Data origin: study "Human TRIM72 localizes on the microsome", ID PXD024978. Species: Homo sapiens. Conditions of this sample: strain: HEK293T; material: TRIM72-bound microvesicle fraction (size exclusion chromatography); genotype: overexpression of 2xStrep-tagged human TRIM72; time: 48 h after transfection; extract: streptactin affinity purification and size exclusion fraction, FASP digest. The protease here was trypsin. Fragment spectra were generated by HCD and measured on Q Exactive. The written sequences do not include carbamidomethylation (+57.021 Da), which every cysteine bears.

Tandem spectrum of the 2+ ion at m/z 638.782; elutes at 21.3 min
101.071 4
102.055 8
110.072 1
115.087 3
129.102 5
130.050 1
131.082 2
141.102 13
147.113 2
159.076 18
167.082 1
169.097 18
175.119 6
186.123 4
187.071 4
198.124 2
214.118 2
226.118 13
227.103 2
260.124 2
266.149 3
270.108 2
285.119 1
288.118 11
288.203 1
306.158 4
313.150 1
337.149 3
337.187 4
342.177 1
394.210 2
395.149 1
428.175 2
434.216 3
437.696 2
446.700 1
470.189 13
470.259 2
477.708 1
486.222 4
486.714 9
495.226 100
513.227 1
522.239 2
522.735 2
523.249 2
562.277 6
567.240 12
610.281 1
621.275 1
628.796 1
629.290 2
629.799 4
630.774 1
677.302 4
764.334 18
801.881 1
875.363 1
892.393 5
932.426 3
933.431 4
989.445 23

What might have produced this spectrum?
TGEPQSDQQMR
Match probability: 99%

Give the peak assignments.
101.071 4 immonium Q
102.055 8 immonium E
110.072 1 ?
115.087 3 ?
129.102 5 ?
130.050 1 ?
131.082 2 a2
141.102 13 ?
147.113 2 ?
159.076 18 b2
167.082 1 ?
169.097 18 ?
175.119 6 y1
186.123 4 ?
187.071 4 internal GE
198.124 2 internal PQ-CO
214.118 2 ?
226.118 13 internal PQ
227.103 2 internal EP
260.124 2 a3
266.149 3 ?
270.108 2 b3-H2O
285.119 1 ?
288.118 11 b3
288.203 1 ?
306.158 4 y2
313.150 1 internal PQS
337.149 3 ?
337.187 4 ?
342.177 1 ?
394.210 2 ?
395.149 1 ?
428.175 2 internal PQSD
434.216 3 y3
437.696 2 y7-H2O²⁺
446.700 1 y7²⁺
470.189 13 ?
470.259 2 ?
477.708 1 ?
486.222 4 y8-H2O²⁺
486.714 9 y8-NH3²⁺
495.226 100 y8²⁺
513.227 1 b5
522.239 2 ?
522.735 2 ?
523.249 2 ?
562.277 6 y4
567.240 12 ?
610.281 1 ?
621.275 1 ?
628.796 1 ?
629.290 2 ?
629.799 4 ?
630.774 1 ?
677.302 4 y5
764.334 18 y6
801.881 1 ?
875.363 1 y7-NH3
892.393 5 y7
932.426 3 ?
933.431 4 ?
989.445 23 y8